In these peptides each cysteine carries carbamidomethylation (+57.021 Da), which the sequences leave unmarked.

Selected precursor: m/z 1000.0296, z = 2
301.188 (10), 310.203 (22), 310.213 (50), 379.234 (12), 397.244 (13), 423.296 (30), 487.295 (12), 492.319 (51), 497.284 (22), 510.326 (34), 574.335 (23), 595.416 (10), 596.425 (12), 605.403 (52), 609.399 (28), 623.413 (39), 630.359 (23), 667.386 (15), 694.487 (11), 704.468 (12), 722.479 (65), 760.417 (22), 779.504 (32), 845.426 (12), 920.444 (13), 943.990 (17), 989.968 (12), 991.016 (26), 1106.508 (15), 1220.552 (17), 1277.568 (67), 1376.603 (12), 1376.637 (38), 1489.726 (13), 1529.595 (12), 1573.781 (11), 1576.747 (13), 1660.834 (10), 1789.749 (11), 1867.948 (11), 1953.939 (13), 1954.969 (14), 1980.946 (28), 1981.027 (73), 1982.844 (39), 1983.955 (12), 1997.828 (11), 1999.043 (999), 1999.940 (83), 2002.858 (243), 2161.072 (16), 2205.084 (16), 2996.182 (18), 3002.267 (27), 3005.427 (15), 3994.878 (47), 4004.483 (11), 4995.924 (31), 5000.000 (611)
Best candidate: IPVISIVGNDACWSQIAR
Estimated confidence: 99%
Modifications: only the fixed ones | Theoretical neutral mass: 1998.0357 Da | Precursor mass error: +4.5 ppm | Neutral mass: 1998.045 Da | Stretches of unproven order: I1-V3, D10-A11, Q15-R18
Marked peaks: b(3) = 310.213, internal PVIS = 397.244, b(4) = 423.296, y(4) = 487.295, b(5)-18 = 492.319, b(5) = 510.326, y(5) = 574.335, a(6) = 595.416, b(6)-18 = 605.403, internal PVISIV = 609.399, b(6) = 623.413, a(7) = 694.487, b(7)-18 = 704.468, b(7) = 722.479, y(6) = 760.417, b(8) = 779.504, y(15)(2+) = 845.426, y(7) = 920.444, parent-18(2+) = 991.016, y(9) = 1106.508, y(10) = 1220.552, y(11) = 1277.568, y(12) = 1376.637, y(13) = 1489.726, y(14) = 1576.747, y(17)-18 = 1867.948, parent = 1999.043

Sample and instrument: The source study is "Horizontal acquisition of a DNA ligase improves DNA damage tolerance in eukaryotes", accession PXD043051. Species of origin: Adineta vaga. Sample details: material: whole animal soluble protein extract. Digestion of the proteins employed trypsin. MS used: timsTOF Pro.